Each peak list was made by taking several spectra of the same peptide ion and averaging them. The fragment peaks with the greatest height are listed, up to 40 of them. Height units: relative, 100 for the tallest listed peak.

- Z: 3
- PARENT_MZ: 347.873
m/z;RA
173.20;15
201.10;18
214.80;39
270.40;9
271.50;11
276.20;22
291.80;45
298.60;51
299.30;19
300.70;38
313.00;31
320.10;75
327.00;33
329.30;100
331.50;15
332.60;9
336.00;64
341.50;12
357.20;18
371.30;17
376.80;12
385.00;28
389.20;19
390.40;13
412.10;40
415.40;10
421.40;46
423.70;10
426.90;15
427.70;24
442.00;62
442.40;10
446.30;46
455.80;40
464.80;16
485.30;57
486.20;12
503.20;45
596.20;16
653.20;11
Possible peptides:
  ISALGPGGLTR (prob. 99%)
PTMs: none
Molecular formula: C45H80N14O14
Matched intensity: 44%
Bonds covered: 8 of 10
What each peak is: 173.20 (a2) | 201.10 (b2) | 270.40 (b6²⁺) | 276.20 (y2) | 298.60 (b7²⁺) | 300.70 (y6²⁺) | 327.00 (b8²⁺) | 329.30 (y7²⁺) | 357.20 (a4) | 389.20 (y3) | 421.40 (y9²⁺) | 442.40 (b5) | 446.30 (y4) | 464.80 (y10²⁺) | 503.20 (y5) | 596.20 (b7) | 653.20 (b8)

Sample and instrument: The sample was taken from Escherichia coli. Fragmentation by CID. Expect fragment mass errors of up to 0.5 m/z.